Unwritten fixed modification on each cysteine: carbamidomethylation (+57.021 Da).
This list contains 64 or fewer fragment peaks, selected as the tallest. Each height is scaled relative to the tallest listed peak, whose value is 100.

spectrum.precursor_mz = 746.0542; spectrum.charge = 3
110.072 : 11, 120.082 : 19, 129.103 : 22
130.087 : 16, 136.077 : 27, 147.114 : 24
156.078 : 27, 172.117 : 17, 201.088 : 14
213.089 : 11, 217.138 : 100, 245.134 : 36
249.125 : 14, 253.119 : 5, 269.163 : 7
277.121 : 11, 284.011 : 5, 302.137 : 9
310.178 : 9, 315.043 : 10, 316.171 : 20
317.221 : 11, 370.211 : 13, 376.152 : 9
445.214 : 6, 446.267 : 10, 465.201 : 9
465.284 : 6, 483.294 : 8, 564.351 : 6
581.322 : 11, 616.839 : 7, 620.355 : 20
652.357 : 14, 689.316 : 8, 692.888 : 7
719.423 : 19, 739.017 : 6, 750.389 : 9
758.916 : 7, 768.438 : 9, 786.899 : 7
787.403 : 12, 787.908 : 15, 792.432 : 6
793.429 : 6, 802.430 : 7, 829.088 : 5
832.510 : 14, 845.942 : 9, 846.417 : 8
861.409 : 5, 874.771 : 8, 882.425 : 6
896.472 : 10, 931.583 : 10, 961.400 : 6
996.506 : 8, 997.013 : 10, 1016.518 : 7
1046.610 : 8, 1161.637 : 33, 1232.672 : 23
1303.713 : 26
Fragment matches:
156.078 y1+ +H
269.163 y2+ +L
370.211 y3+ +T
483.294 y4+ +I
620.355 y5+ +H
719.423 y6+ +V
832.510 y7+ +I
931.583 y8+ +V
1046.610 y9+ +D
1161.637 y10+ +N[Deamidated]
581.322 y10++
1232.672 y11+ +A
616.839 y11++
1303.713 y12+ +A
652.357 y12++
758.916 y15++ +GGV
802.430 y16++ +S
845.942 y17++ +S
896.472 y18++ +T
996.506 y20++ +AE
245.134 b2+ +MI
316.171 b3+ +A
445.214 b4+ +E
465.284 y4-H2O+
692.888 y13-H2O++
793.429 y16-H2O++
217.138 a2+
201.088 AE internal
302.137 AET internal
110.072 Imm-H
997.013 y20++ iso1
Interpretation: MIAETSSGGVAAN[Deamidated]DVIVHITLH
Est. probability: 0.99
PTMs: deamidation on N13
Precursor mass error: +9.0 ppm
Matched intensity: 59%
Observed mass: 2235.141 Da

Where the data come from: Sample origin: Homo sapiens. The spectra were recorded with HCD fragmentation.